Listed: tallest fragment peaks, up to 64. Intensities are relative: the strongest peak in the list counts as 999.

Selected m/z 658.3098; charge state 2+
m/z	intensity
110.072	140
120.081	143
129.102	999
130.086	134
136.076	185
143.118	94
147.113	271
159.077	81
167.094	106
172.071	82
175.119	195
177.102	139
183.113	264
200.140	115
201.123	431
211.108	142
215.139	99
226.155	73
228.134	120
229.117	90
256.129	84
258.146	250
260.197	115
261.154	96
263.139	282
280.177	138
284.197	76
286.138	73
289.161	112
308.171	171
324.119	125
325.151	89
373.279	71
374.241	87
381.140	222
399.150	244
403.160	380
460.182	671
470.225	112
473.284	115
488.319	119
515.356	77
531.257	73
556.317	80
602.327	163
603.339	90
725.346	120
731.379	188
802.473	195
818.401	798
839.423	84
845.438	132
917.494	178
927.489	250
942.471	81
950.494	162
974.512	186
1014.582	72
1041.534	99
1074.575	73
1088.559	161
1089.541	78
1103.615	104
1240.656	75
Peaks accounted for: 818.401 = y7+, 399.150 = b4+, 381.140 = b4-H2O+, 175.119 = y1+, 602.327 = y5+, 324.119 = b3-H2O+, 473.284 = y4+, 289.161 = y2+
Peptide matches:
* [Gln->pyro-Glu]-QETGVSEEAINR: secure, 99%
Modified residues: cyclisation to pyroglutamate on the N-terminus
Calculated mass: 1314.6052 Da
Bonds covered: 6 of 11
Residues whose order the peaks leave open: Q1-G4, S6-E7, A9-I10

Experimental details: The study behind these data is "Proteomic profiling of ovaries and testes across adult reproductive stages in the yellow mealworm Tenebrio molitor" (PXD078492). Sample origin: Tenebrio molitor. Proteins were digested with trypsin. Spectra from Q Exactive HF, fragmentation method HCD.